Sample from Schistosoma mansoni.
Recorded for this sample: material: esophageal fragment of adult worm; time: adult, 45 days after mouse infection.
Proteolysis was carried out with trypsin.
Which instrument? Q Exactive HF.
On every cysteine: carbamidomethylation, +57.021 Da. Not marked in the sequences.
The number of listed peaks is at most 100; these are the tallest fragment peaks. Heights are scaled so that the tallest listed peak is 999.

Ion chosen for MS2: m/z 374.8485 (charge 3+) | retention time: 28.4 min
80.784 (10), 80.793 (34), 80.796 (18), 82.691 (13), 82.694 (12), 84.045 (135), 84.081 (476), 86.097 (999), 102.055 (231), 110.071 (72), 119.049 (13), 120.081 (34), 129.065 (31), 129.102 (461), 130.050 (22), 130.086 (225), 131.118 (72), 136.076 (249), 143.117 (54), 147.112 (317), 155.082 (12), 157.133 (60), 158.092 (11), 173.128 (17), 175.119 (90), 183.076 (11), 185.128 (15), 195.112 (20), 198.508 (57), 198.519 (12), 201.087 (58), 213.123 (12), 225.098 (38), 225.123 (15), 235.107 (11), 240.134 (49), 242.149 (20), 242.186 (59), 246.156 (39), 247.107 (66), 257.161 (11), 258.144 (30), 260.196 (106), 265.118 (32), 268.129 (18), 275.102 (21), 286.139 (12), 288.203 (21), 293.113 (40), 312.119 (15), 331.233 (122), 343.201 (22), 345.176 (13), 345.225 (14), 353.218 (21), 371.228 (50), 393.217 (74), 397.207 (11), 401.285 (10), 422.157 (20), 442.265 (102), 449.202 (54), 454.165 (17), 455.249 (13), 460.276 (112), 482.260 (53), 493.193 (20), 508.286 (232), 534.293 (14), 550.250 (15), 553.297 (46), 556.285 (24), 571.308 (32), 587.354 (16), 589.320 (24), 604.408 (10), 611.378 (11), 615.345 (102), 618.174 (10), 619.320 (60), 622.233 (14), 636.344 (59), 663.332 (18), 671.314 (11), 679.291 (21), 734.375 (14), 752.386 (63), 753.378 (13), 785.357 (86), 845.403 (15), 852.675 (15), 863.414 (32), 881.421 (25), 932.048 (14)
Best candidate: ISHNDYFAR
P(correct): 0.99
Modifications: none | Formula: C50H71N15O15 | Precursor mass error: -1.5 ppm | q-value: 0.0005 | Taxon: Schistosoma mansoni
Annotation:
86.097 immonium L/I
110.071 immonium H
120.081 immonium F
136.076 immonium Y
158.092 y1-NH3
173.128 a2
175.119 y1
246.156 y2
454.165 SHND internal
556.285 y4
671.314 y5
785.357 y6
Apparently also in the isolation window: LKEYEEAIK (3+), giving y1 147.112, b2 242.186, y2 260.196, y3 331.233, b3 371.228, y4 460.276, b4 534.293, y5 589.320, b5 663.332, y6 752.386, b7 863.414, y7 881.421